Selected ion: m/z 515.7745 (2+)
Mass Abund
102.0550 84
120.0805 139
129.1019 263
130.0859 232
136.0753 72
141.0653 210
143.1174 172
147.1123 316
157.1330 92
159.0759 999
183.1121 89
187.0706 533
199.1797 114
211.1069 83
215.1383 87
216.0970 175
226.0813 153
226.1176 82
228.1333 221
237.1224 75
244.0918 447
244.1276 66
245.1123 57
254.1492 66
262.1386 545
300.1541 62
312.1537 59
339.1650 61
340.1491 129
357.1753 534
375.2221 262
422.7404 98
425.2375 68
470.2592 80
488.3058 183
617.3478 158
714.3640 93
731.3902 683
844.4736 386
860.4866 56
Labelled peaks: 147.1123 y1 | 262.1386 y2 | 375.2221 y3 | 488.3058 y4 | 617.3478 y5 | 731.3902 y6 | 844.4736 y7 | 422.7404 y7++ | 187.0706 b2 | 300.1541 b3 | 129.1019 y1-H2O | 130.0859 y1-NH3 | 244.1276 y2-H2O | 245.1123 y2-NH3 | 714.3640 y6-NH3 | 159.0759 a2 | 216.0970 int. NE-CO | 226.0813 int. NE-H2O | 228.1333 int. LN | 244.0918 int. NE | 339.1650 int. LNE-H2O | 357.1753 int. LNE | 470.2592 int. LNEL | 102.0550 imm E
Candidates:
* DALNELIDK [99%]
Modified residues: none | Monoisotopic mass: 1029.5342 Da | Mass error: +0.2 ppm | Cleavages seen: 7 of 8 | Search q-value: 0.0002 | Neutral mass: 1029.534 Da | Residues whose order the peaks leave open: D1-A2

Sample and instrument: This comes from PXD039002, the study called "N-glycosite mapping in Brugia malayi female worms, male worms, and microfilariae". Sample organism: Brugia malayi. Experimental condition: material: microfilariae; time: microfilariae; treatment: PNGase F deglycosylation in 18O water; extract: total tryptic peptides (no enrichment). The digesting enzyme was trypsin. Peptides were fragmented with HCD and the spectra were recorded on Q Exactive.